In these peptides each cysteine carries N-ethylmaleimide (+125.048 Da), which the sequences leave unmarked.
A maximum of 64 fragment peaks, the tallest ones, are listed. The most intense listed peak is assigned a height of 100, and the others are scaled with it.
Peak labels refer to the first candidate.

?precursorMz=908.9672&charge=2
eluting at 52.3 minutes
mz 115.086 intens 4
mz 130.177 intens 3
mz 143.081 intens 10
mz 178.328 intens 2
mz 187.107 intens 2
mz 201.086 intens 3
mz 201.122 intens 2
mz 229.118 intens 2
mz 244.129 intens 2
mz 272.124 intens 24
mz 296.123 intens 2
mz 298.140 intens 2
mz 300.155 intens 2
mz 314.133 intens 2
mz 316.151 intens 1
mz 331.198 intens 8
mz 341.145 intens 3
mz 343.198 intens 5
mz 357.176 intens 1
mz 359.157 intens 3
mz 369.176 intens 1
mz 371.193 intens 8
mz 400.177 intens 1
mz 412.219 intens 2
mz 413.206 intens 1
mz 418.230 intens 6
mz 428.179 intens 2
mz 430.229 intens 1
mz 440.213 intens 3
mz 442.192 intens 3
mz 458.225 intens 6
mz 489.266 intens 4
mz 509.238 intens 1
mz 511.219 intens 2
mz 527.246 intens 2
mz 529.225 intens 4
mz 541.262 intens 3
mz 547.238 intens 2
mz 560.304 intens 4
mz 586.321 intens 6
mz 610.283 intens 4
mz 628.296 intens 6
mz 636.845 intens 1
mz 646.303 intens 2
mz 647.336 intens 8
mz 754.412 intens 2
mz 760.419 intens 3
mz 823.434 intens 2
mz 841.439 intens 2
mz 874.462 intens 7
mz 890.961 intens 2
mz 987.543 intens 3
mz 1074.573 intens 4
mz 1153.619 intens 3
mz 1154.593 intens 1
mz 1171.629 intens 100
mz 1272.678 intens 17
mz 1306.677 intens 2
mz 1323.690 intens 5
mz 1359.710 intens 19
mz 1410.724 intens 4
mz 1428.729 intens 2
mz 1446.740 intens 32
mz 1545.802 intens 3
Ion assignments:
mz,ion
331.198,y3
418.230,y4
489.266,y5
560.304,y6
647.336,y7
760.419,y8
874.462,y9
987.543,y10
1074.573,y11
1171.629,y12
586.321,y12^2
1272.678,y13
636.845,y13^2
1359.710,y14
1446.740,y15
1545.802,y16
143.081,b2
272.124,b3
371.193,b4
458.225,b5
646.303,b7
1153.619,y12-H2O
1428.729,y15-H2O
440.213,b5-H2O
527.246,b6-H2O
628.296,b7-H2O
115.086,a2
244.129,a3
343.198,a4
430.229,a5
187.107,VS internal
201.086,AE internal
201.122,SL internal
229.118,EV internal
298.140,EVS-H2O internal
300.155,AEV internal
316.151,EVS internal
412.219,PSLN internal
First choice: AAEVSSTPSLNLSAASPSK (very high, 99%)
Theoretical neutral mass: 1815.9214 Da
Precursor mass error: -0.9 ppm
Matched intensity: 84%
Bonds covered: 15 of 18
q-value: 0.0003
Measured neutral mass: 1815.920 Da
Order taken from the database: P17-K19

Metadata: Species in the dataset: Yarrowia lipolytica and Rhodotorula toruloides. Experimental condition: strain: IFO0880; material: cells; method: label-free data-dependent acquisition, Orbitrap Fusion Lumos. Enzyme: trypsin. Fragmentation type: HCD.